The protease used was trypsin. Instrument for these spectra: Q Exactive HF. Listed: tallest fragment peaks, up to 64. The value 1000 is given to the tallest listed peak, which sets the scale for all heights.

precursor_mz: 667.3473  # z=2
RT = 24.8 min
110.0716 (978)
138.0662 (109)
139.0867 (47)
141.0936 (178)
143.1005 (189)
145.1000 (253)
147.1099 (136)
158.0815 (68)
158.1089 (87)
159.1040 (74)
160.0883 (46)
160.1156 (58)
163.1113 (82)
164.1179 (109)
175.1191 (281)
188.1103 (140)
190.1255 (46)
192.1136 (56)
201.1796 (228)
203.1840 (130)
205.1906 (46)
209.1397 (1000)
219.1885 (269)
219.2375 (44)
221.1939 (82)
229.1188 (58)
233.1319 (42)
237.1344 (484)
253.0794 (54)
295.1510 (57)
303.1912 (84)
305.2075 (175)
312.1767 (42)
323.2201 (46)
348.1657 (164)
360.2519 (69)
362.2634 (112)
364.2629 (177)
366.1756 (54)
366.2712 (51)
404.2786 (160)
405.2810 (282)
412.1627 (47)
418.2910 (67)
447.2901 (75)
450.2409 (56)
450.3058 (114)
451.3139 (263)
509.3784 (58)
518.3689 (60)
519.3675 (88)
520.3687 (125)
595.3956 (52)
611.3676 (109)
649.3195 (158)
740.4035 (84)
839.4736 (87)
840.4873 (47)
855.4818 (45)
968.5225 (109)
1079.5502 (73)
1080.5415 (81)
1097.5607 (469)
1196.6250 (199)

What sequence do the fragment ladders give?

Given a precursor m/z of 667.3473 and a charge of 2+, the neutral mass equals 1332.680 Da.

y-ion series, C-terminus onward, starting at 19.018 (water plus a proton):
y1 175.1191: +156.1013 = R
y2 312.1767: +137.0576 = H
y 611.3676: +299.1909 = unidentified residues
y 740.4035: +129.0359 = E
y 839.4736: +99.0701 = V
y 968.5225: +129.0489 = E
y 1097.5607: +129.0382 = E
y 1196.6250: +99.0643 = V
Delta mass, final y ion to intact peptide (MH+): 137.06 = H

The b series is read from the N-terminus and starts from a proton (1.007):
b2 237.1344: +236.1271 = tentatively H + V, order unknown
b3 366.1756: +129.0412 = E

Sequence with mass gaps: HVEEVE[gap 299.1909]HR.

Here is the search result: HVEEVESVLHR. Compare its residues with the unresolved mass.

SVL accounts for the 299.1909 gap (calc. 299.185).
Peptide mass: 1332.679 Da (calculated).

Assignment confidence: 99%
Ion assignments:
110.0716 immonium H
175.1191 y1
209.1397 a2
229.1188 int(VE)
237.1344 b2
295.1510 y2-NH3
312.1767 y2
348.1657 b3-H2O
366.1756 b3
611.3676 y5
740.4035 y6
839.4736 y7
968.5225 y8
1079.5502 y9-H2O
1080.5415 y9-NH3
1097.5607 y9
1196.6250 y10